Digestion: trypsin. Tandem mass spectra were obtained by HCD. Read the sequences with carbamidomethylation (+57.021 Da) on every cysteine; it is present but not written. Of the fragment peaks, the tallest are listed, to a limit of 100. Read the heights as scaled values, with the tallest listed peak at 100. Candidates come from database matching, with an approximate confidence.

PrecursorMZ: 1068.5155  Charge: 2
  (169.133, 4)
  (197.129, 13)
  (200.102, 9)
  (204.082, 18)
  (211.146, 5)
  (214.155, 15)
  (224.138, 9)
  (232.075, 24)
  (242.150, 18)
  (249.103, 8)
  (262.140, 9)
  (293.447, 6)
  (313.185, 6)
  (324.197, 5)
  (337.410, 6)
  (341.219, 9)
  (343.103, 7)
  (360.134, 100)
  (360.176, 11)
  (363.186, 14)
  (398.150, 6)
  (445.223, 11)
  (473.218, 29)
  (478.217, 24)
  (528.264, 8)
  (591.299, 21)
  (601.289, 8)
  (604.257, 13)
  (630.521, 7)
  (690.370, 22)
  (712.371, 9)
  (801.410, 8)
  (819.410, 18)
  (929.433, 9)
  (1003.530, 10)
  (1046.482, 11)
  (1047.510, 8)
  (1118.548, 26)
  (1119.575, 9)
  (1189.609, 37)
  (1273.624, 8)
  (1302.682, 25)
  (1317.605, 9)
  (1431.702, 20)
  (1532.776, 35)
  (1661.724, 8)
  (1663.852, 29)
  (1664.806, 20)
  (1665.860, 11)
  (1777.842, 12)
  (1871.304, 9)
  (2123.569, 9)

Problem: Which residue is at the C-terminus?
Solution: Lysine [K].

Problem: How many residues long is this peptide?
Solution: The peptide has 19 residues.

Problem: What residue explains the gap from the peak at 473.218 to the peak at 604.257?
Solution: The match is methionine (M): gap 131.039, residue mass 131.040.

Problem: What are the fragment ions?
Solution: internal-AQ (200.102); a2 (204.082); internal-QL-CO (214.155); b2 (232.075); internal-QL (242.150); y2 (262.140); internal-AQL (313.185); b3-NH3 (343.103); b3 (360.134); y3 (363.186); a4 (445.223); b4 (473.218); y4 (478.217); y5 (591.299); b5 (604.257); y6 (690.370); y7-H2O (801.410); y7 (819.410); b8-H2O (929.433); y9 (1003.530); y10 (1118.548); y11 (1189.609); y12 (1302.682); b12 (1317.605); y13 (1431.702); y14 (1532.776)

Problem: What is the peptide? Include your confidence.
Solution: CAQLMTELADALEVLDTDK 99%

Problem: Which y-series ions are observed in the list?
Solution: y2, y3, y4, y5, y6, y7, y9, y10, y11, y12, y13 and y14.

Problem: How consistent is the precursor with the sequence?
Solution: A theoretical m/z of 1068.5136 puts the error at +1.8 ppm.